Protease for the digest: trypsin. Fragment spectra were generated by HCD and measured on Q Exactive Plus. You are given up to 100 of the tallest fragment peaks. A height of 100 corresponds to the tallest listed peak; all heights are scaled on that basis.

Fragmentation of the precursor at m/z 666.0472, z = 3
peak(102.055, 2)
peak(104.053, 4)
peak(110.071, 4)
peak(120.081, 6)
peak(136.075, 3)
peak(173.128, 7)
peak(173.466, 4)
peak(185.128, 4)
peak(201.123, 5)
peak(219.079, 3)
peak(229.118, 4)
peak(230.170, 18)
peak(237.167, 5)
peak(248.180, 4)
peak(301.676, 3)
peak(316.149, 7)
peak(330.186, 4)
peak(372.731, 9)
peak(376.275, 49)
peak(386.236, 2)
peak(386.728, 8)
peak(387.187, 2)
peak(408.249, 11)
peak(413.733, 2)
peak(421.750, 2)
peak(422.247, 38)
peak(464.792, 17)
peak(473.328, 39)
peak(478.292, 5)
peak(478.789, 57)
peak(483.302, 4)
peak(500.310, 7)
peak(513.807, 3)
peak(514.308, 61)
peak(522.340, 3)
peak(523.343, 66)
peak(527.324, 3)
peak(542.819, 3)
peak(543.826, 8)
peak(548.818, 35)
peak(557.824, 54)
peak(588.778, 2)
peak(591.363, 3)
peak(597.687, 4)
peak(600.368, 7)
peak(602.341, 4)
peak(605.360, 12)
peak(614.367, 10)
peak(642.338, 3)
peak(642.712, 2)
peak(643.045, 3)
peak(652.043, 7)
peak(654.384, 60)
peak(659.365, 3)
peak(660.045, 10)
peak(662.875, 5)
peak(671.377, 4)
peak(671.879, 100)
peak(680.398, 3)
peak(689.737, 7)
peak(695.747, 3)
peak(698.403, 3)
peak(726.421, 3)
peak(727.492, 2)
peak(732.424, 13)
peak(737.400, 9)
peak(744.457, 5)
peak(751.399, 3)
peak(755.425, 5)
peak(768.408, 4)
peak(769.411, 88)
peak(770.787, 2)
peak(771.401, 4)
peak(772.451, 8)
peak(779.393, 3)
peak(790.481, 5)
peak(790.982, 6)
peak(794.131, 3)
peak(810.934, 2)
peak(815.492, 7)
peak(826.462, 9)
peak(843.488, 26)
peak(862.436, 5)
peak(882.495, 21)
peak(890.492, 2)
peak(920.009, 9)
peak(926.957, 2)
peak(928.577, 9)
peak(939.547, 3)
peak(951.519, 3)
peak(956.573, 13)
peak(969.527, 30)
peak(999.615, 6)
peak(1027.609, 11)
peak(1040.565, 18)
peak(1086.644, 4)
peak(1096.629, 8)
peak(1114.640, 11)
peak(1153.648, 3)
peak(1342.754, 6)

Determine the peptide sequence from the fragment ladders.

Precursor m/z 666.0472 at 3+ works out to 1995.120 Da neutral mass.

y series, C-terminal end first, starting from the mass of water plus a proton (19.018):
y1 376.275: +357.257 = K(+229.16)
y2 523.343: +147.068 = F
y3 654.384: +131.041 = M
y4 769.411: +115.027 = D
y5 882.495: +113.084 = L/I
y6 969.527: +87.032 = S
y7 1040.565: +71.038 = A
y8 1153.648: +113.083 = L/I
Final y -> MH+: 842.48 = a stretch that the mass alone does not identify

b ladder, read from the N-terminal end, beginning with a proton (1.007):
b 602.341: +601.334 = perhaps W + W, after taking off the terminal +229.16
b 659.365: +57.024 = G
b 772.451: +113.086 = L/I
b 843.488: +71.037 = A
b 956.573: +113.085 = L/I
b 1027.609: +71.036 = A
b 1114.640: +87.031 = S
b 1342.754: +228.114 = perhaps D + L/I, or E + V (order unknown)
Gap from the last b ion to MH+ - H2O: 635.36 = a stretch that the mass alone does not identify

What the steps support is [gap 601.334]GLALASLDMFK(+229.16); they leave the rest open. Mass does not tell L from I, so L stands for either.

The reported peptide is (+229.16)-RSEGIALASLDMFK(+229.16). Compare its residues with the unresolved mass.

601.334 Da is (+229.16)-RSE, whose residues add up to 601.339.
The whole peptide comes to 1995.123 Da, against 1995.120 measured.

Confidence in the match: 99%
Fragment ions: y1+ = 376.275, y2+ = 523.343, y3+ = 654.384, y4+ = 769.411, y5+ = 882.495, y6+ = 969.527, y7+ = 1040.565, y8+ = 1153.648, b3+ = 602.341, b3++ = 301.676, b4+ = 659.365, b4++ = 330.186, b5+ = 772.451, b5++ = 386.728, b6+ = 843.488, b6++ = 422.247, b7+ = 956.573, b7++ = 478.789, b8+ = 1027.609, b8++ = 514.308, b9+ = 1114.640, b9++ = 557.824, b10++ = 614.367, b11+ = 1342.754, b11++ = 671.879, b12++ = 737.400, b13++ = 810.934, y4-H2O+ = 751.399, y6-H2O+ = 951.519, b4-NH3+ = 642.338, b5-NH3+ = 755.425, b6-NH3+ = 826.462, b6-NH3++ = 413.733, b7-NH3+ = 939.547, b9-H2O+ = 1096.629, b9-H2O++ = 548.818, b10-H2O++ = 605.360, b11-H2O++ = 662.875, a5+ = 744.457, a6+ = 815.492, a7+ = 928.577, a8+ = 999.615, a9+ = 1086.644, precursor-H2O+++ = 660.045, int(SL-CO) = 173.128, int(IA) = 185.128, int(SL) = 201.123, int(LD) = 229.118, int(SLD) = 316.149, int(SEGI) = 387.187, immonium E = 102.055, immonium M = 104.053, immonium F = 120.081, whole tag = 230.170